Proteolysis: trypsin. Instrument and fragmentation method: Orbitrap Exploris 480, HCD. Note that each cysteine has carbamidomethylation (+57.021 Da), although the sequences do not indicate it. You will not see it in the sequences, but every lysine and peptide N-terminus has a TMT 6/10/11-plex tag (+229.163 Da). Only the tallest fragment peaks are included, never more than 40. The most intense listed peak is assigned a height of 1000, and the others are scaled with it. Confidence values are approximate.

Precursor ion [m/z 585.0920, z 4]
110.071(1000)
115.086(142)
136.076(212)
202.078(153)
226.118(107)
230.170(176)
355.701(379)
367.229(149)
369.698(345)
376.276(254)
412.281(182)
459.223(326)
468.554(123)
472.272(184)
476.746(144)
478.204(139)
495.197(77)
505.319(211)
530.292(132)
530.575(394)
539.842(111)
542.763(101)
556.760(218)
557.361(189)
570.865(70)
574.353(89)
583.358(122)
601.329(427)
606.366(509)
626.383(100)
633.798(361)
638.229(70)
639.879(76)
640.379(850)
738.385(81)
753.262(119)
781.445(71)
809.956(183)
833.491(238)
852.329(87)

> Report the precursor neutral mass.
2336.339 Da. Working: subtract the proton mass 1.00728 from the m/z, then multiply by 4.

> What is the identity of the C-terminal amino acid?
Lysine (K)

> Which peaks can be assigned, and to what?
- 110.071: H immonium
- 226.118: internal-PQ
- 230.170: cleaved tag
- 367.229: b1
- 376.276: y1
- 412.281: b3^2
- 472.272: y7-H2O^2
- 505.319: y2
- 539.842: b6^2
- 574.353: b7-H2O^2
- 583.358: b7^2
- 606.366: y3
- 640.379: b8^2
- 781.445: b11^2
- 809.956: b12^2
- 833.491: y6

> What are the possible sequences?
HVKPSASNPQGGITEK, probability 99%

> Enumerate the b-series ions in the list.
b1, b3, b6, b7, b8, b11 and b12.

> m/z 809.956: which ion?
m/z 809.956 corresponds to b12^2, i.e. the first 12 residues (HVKPSASNPQGG), charge 2+.